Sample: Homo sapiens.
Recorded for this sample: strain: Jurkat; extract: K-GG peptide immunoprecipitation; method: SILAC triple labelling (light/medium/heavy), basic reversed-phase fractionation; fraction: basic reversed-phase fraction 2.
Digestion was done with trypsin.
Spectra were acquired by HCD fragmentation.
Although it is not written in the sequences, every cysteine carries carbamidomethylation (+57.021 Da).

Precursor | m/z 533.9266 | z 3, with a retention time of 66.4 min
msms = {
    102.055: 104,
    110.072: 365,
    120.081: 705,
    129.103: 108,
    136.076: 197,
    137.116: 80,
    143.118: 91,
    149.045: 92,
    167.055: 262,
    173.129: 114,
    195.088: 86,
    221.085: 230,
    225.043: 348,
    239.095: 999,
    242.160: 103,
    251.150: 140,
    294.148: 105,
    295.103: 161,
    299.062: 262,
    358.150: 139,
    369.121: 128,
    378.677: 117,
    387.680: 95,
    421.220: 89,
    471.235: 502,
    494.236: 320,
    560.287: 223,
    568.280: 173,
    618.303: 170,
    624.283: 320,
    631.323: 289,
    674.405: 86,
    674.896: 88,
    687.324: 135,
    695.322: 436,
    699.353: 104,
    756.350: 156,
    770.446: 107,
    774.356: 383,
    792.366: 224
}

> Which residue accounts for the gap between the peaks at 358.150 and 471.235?
The peaks are 113.085 apart, matching leucine or isoleucine (L/I) with residue mass 113.084.

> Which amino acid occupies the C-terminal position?
Lysine [K].

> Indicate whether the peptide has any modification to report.
Yes, the peptide carries oxidation on M13.

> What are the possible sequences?
HGYIFSSLAGCLM(ox)K (0.99)

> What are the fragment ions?
294.148 = y2, 624.283 = y5, 695.322 = y6, 195.088 = b2, 358.150 = b3, 471.235 = b4, 618.303 = b5, 792.366 = b7, 129.103 = y1-H2O, 560.287 = y5-CH4SO, 631.323 = y6-CH4SO, 687.324 = b6-H2O, 774.356 = b7-H2O, 387.680 = b7-H2O^2, 110.072 = immonium H, 120.081 = immonium F, 136.076 = immonium Y

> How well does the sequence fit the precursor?
Computed m/z 533.9268, giving -0.3 ppm error.